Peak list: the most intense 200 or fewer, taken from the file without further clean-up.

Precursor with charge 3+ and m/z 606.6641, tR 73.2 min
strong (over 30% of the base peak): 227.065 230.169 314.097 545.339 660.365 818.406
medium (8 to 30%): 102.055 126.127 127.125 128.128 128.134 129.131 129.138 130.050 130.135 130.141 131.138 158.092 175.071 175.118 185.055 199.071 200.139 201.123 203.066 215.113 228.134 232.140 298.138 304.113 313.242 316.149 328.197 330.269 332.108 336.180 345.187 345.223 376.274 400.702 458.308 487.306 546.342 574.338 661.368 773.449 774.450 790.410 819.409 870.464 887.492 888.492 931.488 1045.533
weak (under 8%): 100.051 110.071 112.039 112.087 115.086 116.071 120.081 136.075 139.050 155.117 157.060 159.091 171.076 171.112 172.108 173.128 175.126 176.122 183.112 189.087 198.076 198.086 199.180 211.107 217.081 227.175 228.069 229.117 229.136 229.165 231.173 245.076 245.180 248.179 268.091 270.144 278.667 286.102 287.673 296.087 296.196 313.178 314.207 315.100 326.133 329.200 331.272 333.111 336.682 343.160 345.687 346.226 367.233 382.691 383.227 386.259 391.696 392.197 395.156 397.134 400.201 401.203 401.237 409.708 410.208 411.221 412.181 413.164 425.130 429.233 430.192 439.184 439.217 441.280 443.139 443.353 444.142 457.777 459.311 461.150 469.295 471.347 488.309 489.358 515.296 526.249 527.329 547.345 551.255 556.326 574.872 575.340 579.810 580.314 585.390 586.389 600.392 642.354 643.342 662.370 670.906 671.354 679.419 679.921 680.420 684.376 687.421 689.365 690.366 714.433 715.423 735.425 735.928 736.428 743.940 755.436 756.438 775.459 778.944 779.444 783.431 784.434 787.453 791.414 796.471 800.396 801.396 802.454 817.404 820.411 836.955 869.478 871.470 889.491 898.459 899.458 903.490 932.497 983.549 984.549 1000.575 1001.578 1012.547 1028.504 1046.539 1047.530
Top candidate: (+42.01)-SDSEK(+229.16)LNLDSIIGR
Estimated probability: 0.99
Alternatives: nothing close
Modified residues: acetylation on the N-terminus and a TMT 6/10/11-plex tag on K5 | Formula: C74[13C]4H133N20[15N]O28 | Calculated monoisotopic mass: 1816.9733 Da | Error: -1.6 ppm | Intensity explained: 82% | Bond coverage: 12 of 13 | Protein: Serine/threonine-protein phosphatase PP1-alpha catalytic subunit (Ppp1ca, P62137) | Protein's organism: Mus musculus | Measured neutral mass: 1816.970 Da
Peak assignments:
whole tag: 230.169
y_5: 545.339
y_6: 660.365
b_2-18: 227.065
b_5: 818.406
b_3-18: 314.097
y_7: 773.449
y_1: 175.118
y_3: 345.223
int(EK(+229.16)): 487.306
y_8: 887.492
y_5 isotope: 546.342
int(SEK(+229.16)): 574.338
y_2: 232.140
int(DS-18): 185.055
y_6 isotope: 661.368
reporter ion: 128.134
b_5-18^2+: 400.702
int(LN): 228.134
reporter ion: 128.128
y_3-17: 328.197
reporter ion: 127.125
b_5 isotope: 819.409
y_2-17: 215.113
int(DS-28): 175.071
int(LDS-18): 298.138
int(LN-28): 200.139
reporter ion: 129.138
reporter ion: 131.138
y_7 isotope: 774.450
y_1-17: 158.092
a_5: 790.410
int(LDS): 316.149
y_8 isotope: 888.492
reporter ion: 130.141
int(SI): 201.123
reporter ion: 129.131
a_1: 102.055
b_6: 931.488
reporter ion: 126.127
b_7: 1045.533
y_4: 458.308
reporter ion: 130.135
a_3: 304.113
b_3: 332.108
int(DS): 203.066
y_8-17: 870.464
int(K(+229.16)LN): 585.390
b_4-18: 443.139
int(SI-28): 173.128
whole tag isotope: 231.173
y_10^2+: 679.419
y_9: 1000.575
int(SI-18): 183.112
int(EK(+229.16)) isotope: 488.309
a_2: 217.081
y_10-17^2+: 670.906
int(DSEK(+229.16)): 689.365
b_5^2+: 409.708
y_9-17: 983.549
b_5-18^2+ isotope: 401.203
y_10^2+ isotope: 679.921
y_8-17 isotope: 871.470
y_6-18: 642.354
int(SEK(+229.16)) isotope: 575.340
b_2: 245.076
int(LD): 229.117
R-17 immonium: 112.087
b_8^2+: 579.810
b_2-18 isotope: 228.069
y_9 isotope: 1001.578
y_12-17^2+: 778.944
b_5-18: 800.396
b_6 isotope: 932.497
y_11-17^2+: 735.425
int(K(+229.16)L): 471.347
b_3-18 isotope: 315.100
b_7 isotope: 1046.539
int(SEK(+229.16)-18): 556.326
y_3 isotope: 346.226
int(EK(+229.16)LN): 714.433
y_5-18: 527.329
int(SII-18): 296.196
y_5 2nd isotope: 547.345
int(LDSI): 429.233
a_5 isotope: 791.414
int(K(+229.16)L-28): 443.353
a_6: 903.490
y_7-18: 755.436
y_12^2+: 787.453
int(SEK(+229.16)L): 687.421
int(EK(+229.16)-18): 469.295
b_8^2+ isotope: 580.314
y_6 2nd isotope: 662.370
y_8 2nd isotope: 889.491
b_5^2+ isotope: 410.208
int(EK(+229.16)-28): 459.311
y_10^2+ 2nd isotope: 680.420
int(DSEK(+229.16)) isotope: 690.366
int(K(+229.16)LN) isotope: 586.389
y_8-18: 869.478
int(II-28): 199.180
y_6-17: 643.342
y_12-17^2+ isotope: 779.444
b_5-18 isotope: 801.396
int(SII): 314.207
b_5 2nd isotope: 820.411
y_11^2+: 743.940
y_3-17 isotope: 329.200
int(NLDS): 430.192
b_4: 461.150
int(NLD): 343.160
b_3 isotope: 333.111
b_4-18 isotope: 444.142
y_7 2nd isotope: 775.459
y_11-17^2+ 2nd isotope: 736.428
y_9-17 isotope: 984.549
y_7-18 isotope: 756.438
int(LN) isotope: 229.136
b_7-17: 1028.504
y_11-17^2+ isotope: 735.928
y_4-17: 441.280
y_1 isotope: 176.122
int(IG): 171.112
int(EK(+229.16)L): 600.392
int(II): 227.175

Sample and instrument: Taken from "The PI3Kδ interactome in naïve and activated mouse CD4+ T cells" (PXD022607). Derived from Mus musculus. Proteolytic enzyme: trypsin. The mass spectrometer used was Q Exactive Plus, with HCD as the fragmentation method.